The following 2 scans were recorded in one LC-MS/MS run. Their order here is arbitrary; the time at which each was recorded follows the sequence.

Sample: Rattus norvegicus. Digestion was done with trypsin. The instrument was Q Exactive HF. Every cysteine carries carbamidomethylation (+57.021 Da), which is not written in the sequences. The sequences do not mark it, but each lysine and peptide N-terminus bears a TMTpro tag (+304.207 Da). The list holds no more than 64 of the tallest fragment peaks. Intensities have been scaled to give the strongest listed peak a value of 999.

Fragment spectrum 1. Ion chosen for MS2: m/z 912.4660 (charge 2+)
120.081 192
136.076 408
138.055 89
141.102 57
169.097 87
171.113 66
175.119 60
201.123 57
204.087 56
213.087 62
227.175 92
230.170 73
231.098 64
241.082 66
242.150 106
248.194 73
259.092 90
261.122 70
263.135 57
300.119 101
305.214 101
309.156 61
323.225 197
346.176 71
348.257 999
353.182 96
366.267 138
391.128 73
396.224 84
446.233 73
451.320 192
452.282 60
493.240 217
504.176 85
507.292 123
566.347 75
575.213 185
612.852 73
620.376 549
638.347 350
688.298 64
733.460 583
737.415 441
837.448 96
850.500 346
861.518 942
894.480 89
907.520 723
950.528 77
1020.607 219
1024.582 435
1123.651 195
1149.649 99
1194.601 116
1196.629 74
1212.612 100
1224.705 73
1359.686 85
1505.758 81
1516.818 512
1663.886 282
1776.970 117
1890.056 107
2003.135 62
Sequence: MAILQYVTESMAY
ID confidence: 99%
Fragment annotation: 136.076 [immonium Y]; 305.214 [intact tag]; 507.292 [b2]; 620.376 [b3]; 733.460 [b4]; 861.518 [b5]; 1024.582 [b6]; 1123.651 [b7]; 1224.705 [b8]
tR = 106.7 min

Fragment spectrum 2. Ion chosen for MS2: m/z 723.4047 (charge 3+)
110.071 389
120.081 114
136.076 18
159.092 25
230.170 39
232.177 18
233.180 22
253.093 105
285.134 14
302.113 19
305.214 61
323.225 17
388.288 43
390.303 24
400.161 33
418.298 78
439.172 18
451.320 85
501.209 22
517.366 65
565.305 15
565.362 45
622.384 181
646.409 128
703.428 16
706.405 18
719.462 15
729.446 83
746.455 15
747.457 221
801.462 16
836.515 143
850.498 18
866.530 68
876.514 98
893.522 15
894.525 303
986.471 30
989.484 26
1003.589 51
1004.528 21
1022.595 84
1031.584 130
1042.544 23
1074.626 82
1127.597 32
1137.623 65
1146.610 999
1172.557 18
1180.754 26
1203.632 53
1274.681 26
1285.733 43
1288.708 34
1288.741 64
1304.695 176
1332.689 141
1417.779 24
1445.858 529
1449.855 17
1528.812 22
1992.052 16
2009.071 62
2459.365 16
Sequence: LVETFHDWITGNK
ID confidence: 99%
Fragment annotation: 110.071 [immonium H]; 120.081 [immonium F]; 159.092 [immonium W]; 253.093 [int HD]; 285.134 [int FH]; 302.113 [int DW]; 305.214 [intact tag]; 390.303 [a1]; 400.161 [int FHD]; 418.298 [b1]; 439.172 [int HDW]; 451.320 [y1]; 501.209 [int TFHD]; 517.366 [b2]; 565.362 [y2]; 622.384 [y3]; 646.409 [b3]; 706.405 [y4-NH3]; 719.462 [a4]; 729.446 [b4-H2O]; 747.457 [b4]; 836.515 [y5]; 866.530 [a5]; 876.514 [b5-H2O]; 894.525 [b5]; 1003.589 [a6]; 1022.595 [y6]; 1031.584 [b6]; 1137.623 [y7]; 1146.610 [b7]; 1274.681 [y8]; 1304.695 [a8]; 1332.689 [b8]; 1528.812 [b10-H2O]
tR = 85.8 min